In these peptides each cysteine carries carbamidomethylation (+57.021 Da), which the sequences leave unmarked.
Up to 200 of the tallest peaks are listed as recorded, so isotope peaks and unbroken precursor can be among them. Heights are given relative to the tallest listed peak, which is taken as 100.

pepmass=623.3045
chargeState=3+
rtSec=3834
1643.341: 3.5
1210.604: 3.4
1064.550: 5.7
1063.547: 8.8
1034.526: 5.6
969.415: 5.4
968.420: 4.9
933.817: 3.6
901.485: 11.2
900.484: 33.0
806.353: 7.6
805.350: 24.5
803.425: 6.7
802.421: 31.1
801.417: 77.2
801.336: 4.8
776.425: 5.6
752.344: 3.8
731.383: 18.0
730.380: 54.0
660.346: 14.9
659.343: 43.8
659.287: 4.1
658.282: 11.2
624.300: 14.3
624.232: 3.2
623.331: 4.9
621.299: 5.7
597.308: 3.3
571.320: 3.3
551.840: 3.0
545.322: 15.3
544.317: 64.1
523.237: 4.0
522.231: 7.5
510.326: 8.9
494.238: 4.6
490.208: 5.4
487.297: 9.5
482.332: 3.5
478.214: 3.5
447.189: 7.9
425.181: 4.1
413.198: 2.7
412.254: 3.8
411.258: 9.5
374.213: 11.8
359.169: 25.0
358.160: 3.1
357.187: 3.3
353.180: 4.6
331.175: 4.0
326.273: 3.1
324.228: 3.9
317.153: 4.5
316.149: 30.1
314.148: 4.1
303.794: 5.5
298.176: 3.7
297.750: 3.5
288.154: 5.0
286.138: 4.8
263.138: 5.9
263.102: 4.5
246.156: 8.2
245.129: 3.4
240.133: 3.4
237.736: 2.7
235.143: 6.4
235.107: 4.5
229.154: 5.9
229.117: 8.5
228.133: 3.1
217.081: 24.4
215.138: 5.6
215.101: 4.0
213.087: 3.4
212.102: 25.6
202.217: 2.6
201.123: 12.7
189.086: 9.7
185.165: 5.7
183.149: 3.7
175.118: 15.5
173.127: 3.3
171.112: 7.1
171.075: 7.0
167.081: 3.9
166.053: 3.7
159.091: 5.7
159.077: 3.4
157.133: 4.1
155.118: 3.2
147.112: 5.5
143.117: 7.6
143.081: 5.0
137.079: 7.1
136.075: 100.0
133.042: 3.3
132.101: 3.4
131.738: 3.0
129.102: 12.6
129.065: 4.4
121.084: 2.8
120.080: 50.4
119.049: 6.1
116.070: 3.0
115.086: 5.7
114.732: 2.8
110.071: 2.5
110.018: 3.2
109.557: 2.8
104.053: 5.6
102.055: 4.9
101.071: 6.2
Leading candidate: TDVMPNFYVAADGLQAR (prob. 0.99)
Error: -0.9 ppm
Share of listed intensity explained: 75%
Bonds covered: 14 of 16
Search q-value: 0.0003
Measured neutral mass: 1866.892 Da
Explained peaks:
  101.071 imm Q
  104.053 imm M
  115.086 internal-AA-CO
  120.080 imm F
  121.084 imm F isotope
  136.075 imm Y
  137.079 imm Y isotope
  143.081 internal-AA
  143.117 internal-VA-CO
  171.112 internal-VA
  175.118 y(1)
  189.086 a(2)
  212.102 internal-PN
  215.101 internal-DV
  217.081 b(2)
  235.143 internal-YV-CO
  246.156 y(2)
  263.138 internal-YV
  286.138 internal-DGL
  288.154 a(3)
  316.149 b(3)
  317.153 b(3) isotope
  357.187 y(3)-NH3
  359.169 internal-PNF
  374.213 y(3)
  425.181 internal-NFY
  447.189 b(4)
  487.297 y(4)
  490.208 internal-MPNF
  522.231 internal-PNFY
  523.237 internal-PNFY isotope
  544.317 y(5)
  545.322 y(5) isotope
  621.299 internal-PNFYV
  658.282 b(6)
  659.287 b(6) isotope
  659.343 y(6)
  660.346 y(6) isotope
  730.380 y(7)
  731.383 y(7) isotope
  801.417 y(8)
  802.421 y(8) isotope
  803.425 y(8) 2nd isotope
  805.350 b(7)
  806.353 b(7) isotope
  900.484 y(9)
  901.485 y(9) isotope
  968.420 b(8)
  969.415 b(8) isotope
  1063.547 y(10)
  1064.550 y(10) isotope
  1210.604 y(11)

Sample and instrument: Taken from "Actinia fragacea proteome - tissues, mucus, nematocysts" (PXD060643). The sample was prepared from Actinia fragacea. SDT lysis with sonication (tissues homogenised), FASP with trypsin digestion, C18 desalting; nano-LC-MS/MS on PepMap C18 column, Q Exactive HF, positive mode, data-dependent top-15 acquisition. Proteins were proteolysed with trypsin. MS used: Q Exactive HF.